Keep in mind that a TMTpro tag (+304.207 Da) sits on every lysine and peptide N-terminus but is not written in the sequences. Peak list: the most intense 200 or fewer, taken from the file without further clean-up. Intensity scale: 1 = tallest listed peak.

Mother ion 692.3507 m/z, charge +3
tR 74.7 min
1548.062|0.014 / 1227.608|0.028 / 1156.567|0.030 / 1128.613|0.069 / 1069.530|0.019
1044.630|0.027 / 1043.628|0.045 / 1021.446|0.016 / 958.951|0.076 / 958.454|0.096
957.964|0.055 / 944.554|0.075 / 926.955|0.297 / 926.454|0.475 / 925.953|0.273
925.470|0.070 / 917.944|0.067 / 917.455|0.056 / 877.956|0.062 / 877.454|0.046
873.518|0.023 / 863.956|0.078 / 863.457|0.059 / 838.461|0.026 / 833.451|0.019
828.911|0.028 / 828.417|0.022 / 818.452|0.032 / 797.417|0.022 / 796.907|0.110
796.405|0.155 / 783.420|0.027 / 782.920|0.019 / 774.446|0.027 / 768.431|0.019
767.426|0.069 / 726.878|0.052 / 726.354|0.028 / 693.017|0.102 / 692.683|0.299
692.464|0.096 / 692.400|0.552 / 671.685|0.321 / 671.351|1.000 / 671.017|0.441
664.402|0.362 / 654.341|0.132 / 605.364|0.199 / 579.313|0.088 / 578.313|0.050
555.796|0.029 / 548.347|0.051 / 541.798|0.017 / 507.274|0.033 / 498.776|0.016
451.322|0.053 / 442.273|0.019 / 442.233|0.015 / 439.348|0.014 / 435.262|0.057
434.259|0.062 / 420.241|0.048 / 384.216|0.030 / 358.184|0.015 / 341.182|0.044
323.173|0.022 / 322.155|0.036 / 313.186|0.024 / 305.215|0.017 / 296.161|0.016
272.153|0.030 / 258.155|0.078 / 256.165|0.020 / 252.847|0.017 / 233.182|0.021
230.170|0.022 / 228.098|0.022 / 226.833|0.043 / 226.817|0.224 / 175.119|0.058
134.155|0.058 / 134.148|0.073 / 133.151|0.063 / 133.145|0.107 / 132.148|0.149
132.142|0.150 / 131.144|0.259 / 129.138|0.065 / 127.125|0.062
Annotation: 175.119 [y1] | 322.155 [y2] | 420.241 [b1] | 507.274 [b2] | 654.341 [b3] | 767.426 [b4] | 838.461 [b5] | 877.454 [b13 2+] | 258.155 [y2-CH4SO] | 671.017 [prec-CH4SO 3+] | 305.215 [intact tag] | 127.125 [tag reporter] | 129.138 [tag reporter] | 131.144 [tag reporter] | 132.142 [tag reporter] | 132.148 [tag reporter] | 133.145 [tag reporter] | 133.151 [tag reporter] | 134.148 [tag reporter] | 134.155 [tag reporter] | 671.351 [prec-CH4SO 3+ iso1] | 671.685 [prec-CH4SO 3+ iso2] | 768.431 [b4 iso1] | 877.956 [b13 2+ iso1]
Rank 1: DSFLASLTEAEREM[+15.9949]R
Reliability: 90%
Mods: oxidation on M14
Calculated mass: 2074.0326 Da
Precursor error: -1.1 ppm
Bonds covered: 7 of 14
Measured neutral mass: 2074.030 Da

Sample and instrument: The digestion used trypsin. Acquisition instrument: Orbitrap Fusion Lumos.